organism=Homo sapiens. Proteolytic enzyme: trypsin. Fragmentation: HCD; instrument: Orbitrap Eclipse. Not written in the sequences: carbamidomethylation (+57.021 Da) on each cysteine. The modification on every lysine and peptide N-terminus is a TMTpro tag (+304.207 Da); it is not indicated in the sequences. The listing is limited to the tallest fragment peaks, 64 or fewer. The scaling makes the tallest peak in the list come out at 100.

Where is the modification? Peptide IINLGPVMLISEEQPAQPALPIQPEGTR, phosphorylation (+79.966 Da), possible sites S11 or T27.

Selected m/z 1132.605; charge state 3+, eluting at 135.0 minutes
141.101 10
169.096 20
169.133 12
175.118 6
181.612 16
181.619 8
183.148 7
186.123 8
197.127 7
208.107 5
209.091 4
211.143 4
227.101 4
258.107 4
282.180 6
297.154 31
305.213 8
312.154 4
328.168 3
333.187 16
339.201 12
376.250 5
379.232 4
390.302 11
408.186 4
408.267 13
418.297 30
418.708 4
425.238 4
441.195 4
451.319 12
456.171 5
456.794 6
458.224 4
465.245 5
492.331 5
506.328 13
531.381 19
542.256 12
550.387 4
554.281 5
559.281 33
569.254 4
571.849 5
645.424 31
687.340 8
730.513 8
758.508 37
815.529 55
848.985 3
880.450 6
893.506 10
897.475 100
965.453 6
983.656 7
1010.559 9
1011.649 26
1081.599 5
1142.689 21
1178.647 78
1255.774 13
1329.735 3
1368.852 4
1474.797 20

With the modification on S11 there is a fit to y5 at 559.281, y8 at 897.475 and y11 at 1178.647; with it on T27 there is not. It is on S11, making the peptide IINLGPVMLIS[Phospho]EEQPAQPALPIQPEGTR.

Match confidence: very high
What each peak is:
internal-PA-28	141.10
internal-PA	169.10
internal-PV-28	169.13
y1	175.12
internal-LP-28	183.15
internal-PV	197.13
internal-PE-18	209.09
internal-LP	211.14
internal-PE	227.10
internal-EQ	258.11
internal-PAL	282.18
internal-QPA	297.15
tag ion	305.21
internal-PVM	328.17
y3	333.19
internal-PIQ	339.20
internal-PALP	379.23
a1	390.30
b1	418.30
internal-PAQPA	465.25
b2	531.38
y5-17	542.26
y5	559.28
b3	645.42
y6	687.34
a4	730.51
b4	758.51
b5	815.53
y8-17	880.45
y8	897.48
a7	983.66
y9	1010.56
b7	1011.65
y10	1081.60
b8	1142.69
y11	1178.65
b9	1255.77
b10	1368.85
y14	1474.80